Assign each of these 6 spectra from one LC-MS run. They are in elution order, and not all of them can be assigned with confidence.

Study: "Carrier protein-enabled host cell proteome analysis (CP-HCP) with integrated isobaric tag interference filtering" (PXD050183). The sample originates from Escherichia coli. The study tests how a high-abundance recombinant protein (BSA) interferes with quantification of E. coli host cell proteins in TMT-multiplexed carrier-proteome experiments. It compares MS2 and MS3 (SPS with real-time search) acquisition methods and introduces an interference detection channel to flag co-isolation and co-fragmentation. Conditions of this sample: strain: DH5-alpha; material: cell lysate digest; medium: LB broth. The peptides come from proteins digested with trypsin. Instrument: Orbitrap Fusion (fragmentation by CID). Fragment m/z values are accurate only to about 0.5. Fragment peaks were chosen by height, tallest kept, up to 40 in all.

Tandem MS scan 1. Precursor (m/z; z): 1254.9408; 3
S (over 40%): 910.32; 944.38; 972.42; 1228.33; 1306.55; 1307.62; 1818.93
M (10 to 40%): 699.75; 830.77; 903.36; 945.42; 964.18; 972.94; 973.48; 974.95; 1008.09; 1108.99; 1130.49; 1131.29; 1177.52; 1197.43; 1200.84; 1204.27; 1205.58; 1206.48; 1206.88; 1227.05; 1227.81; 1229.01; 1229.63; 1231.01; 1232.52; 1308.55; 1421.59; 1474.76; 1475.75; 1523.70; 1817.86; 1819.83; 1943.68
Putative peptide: [TMT6plex]-AGYPVSVSSGATPAASNAPSVESAQN[Deamidated]GEPEQGNMLR isolated at M+2
Confidence: moderate
Could also be: [TMT6plex]-AGYPVSVSSGATPAASNAPSVESAQNGEPEQGN[Deamidated]MLR isolated at M+2 [very low]
Measured neutral mass: 3761.801 Da (M+2 peak)
Peak labels under the best match: 1228.33 is y24++ | 944.38 is y8 | 1306.55 is b12 | 972.42 is y18++ | 945.42 is y8 M+1 | 1205.58 is b11 | 1008.09 is y19++ | 1206.48 is b11 M+1 | 1130.49 is y10 | 1817.86 is b18 | 1177.52 is a11 | 1943.68 is y18 | 903.36 is b7 | 1474.76 is b14 | 1108.99 is y21++ | 1475.75 is b14 M+1 | 830.77 is y15++

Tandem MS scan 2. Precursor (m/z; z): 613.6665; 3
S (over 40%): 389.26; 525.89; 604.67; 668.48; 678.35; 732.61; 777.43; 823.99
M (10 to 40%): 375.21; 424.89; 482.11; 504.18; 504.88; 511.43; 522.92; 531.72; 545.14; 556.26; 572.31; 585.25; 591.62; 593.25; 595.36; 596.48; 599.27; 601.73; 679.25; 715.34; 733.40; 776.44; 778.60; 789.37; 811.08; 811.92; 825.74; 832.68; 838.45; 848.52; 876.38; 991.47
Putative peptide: [TMT6plex]-FTTVVADSGDIESIR
Confidence: very high
Could also be: none close
Theoretical neutral mass: 1837.9624 Da; Precursor mass error: +8.3 ppm; Backbone bonds with an ion: 8 of 14; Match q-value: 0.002; Measured neutral mass: 1837.978 Da
Peak labels: 678.35 is b4 | 668.48 is b11++ | 823.99 is b14-H2O++ | 525.89 is b8++ | 777.43 is b5 | 789.37 is y7 | 375.21 is y3 | 504.18 is y4 | 776.44 is b13++ | 572.31 is y11-H2O++ | 715.34 is y6-NH3 | 848.52 is b6 | 991.47 is y9 | 482.11 is b7++ | 522.92 is y10-H2O++ | 679.25 is b4 M+1 | 531.72 is y10++ | 876.38 is y8 | 778.60 is b5 M+1

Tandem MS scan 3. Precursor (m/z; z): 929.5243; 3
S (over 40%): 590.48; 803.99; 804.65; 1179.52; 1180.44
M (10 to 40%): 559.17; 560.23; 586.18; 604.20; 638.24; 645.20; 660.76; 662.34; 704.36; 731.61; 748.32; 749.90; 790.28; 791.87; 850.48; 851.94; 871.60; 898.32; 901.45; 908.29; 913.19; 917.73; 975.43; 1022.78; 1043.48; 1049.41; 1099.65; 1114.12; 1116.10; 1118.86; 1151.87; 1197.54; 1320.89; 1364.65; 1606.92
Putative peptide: [TMT6plex]-K[TMT6plex]FTGEVSLTGQPFVM[Oxidation]EPSK[TMT6plex] isolated at M+1
Confidence: high
Could also be: none close
Theoretical neutral mass: 2784.5340 Da; Backbone bonds with an ion: 7 of 18; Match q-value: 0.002; Measured neutral mass: 2785.551 Da (M+1 peak)
Peak labels: 803.99 is b11++ | 1179.52 is y8 | 590.48 is y8++ | 560.23 is y3 | 975.43 is b14++ | 1049.41 is b15++ | 1606.92 is b11 | 1320.89 is b8 | 790.28 is y12++ | 604.20 is b7++ | 1364.65 is y10 | 660.76 is b8++

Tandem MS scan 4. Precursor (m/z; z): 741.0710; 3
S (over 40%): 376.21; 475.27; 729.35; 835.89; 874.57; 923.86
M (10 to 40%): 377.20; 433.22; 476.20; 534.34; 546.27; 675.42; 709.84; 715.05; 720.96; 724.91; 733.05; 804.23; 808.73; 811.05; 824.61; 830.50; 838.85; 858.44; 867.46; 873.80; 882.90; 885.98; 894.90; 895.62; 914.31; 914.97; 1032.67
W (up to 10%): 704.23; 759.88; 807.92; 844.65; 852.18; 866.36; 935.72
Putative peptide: VVTLSGFVESQAQAEEAVK[TMT6plex]
Confidence: high
Could also be: none close
Theoretical neutral mass: 2220.1841 Da; Precursor mass error: +3.2 ppm; Backbone bonds with an ion: 6 of 18; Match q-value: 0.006; Measured neutral mass: 2220.191 Da
Peak labels: 923.86 is b18++ | 376.21 is y1 | 475.27 is y2 | 838.85 is b16++ | 873.80 is b17++ | 709.84 is y11++ or b14++ | 546.27 is y3 | 804.23 is y5 | 476.20 is y2 M+1 | 377.20 is y1 M+1 | 858.44 is y6-NH3 | 675.42 is y4 | 704.23 is b7 | 759.88 is y12++

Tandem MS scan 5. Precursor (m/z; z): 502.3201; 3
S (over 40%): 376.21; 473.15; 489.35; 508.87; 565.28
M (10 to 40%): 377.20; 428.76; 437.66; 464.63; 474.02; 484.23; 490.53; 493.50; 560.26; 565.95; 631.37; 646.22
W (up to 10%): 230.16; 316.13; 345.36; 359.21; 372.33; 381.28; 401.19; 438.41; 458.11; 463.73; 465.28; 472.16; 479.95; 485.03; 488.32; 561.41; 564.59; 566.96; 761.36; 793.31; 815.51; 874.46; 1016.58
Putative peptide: [TMT6plex]-SLTETLAAIK[TMT6plex]
Confidence: very high
Could also be: none close
Theoretical neutral mass: 1503.9278 Da; Precursor mass error: +7.1 ppm; Backbone bonds with an ion: 5 of 9; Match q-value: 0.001; Measured neutral mass: 1503.938 Da
Peak labels: 565.28 is b9++ | 473.15 is b7++ | 376.21 is y1 | 489.35 is y2 | 508.87 is b8++ | 428.76 is b6-H2O++ | 437.66 is b6++ | 560.26 is y3 | 377.20 is y1 M+1 | 631.37 is y4 | 490.53 is y2 M+1 | 1016.58 is b8 | 359.21 is y1-NH3 | 316.13 is y4++ | 561.41 is y3 M+1 | 761.36 is b5 | 372.33 is b5-H2O++ | 381.28 is b5++ | 874.46 is b6

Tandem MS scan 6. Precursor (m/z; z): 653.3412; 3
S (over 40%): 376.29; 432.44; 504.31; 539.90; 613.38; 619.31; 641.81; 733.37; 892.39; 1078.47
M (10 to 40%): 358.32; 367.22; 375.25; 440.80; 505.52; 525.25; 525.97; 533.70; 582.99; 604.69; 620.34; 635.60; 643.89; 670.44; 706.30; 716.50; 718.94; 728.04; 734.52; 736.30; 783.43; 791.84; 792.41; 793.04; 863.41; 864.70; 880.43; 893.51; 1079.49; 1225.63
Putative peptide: [TMT6plex]-QFGSGWWFNDQK[TMT6plex]
Confidence: very high
Could also be: none close
Theoretical neutral mass: 1956.9888 Da; Precursor mass error: +6.6 ppm; Backbone bonds with an ion: 7 of 11; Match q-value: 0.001; Measured neutral mass: 1957.002 Da
Peak labels: 892.39 is b6 | 613.38 is b8++ | 539.90 is b7++ | 1078.47 is b7 | 376.29 is y1 | 733.37 is y4 | 504.31 is y2 | 619.31 is y3 | 728.04 is b10++ | 863.41 is y5-NH3 | 440.80 is y5++ | 1079.49 is b7 M+1 | 880.43 is y5 | 893.51 is b6 M+1 | 718.94 is b10-H2O++ or y10-NH3++ | 533.70 is y6++ | 1225.63 is b8 | 791.84 is b11++ or y11-H2O++ | 706.30 is b5 | 525.25 is y6-NH3++ or y6-H2O++ | 734.52 is y4 M+1 | 367.22 is y4++ | 620.34 is y3 M+1 | 670.44 is b9++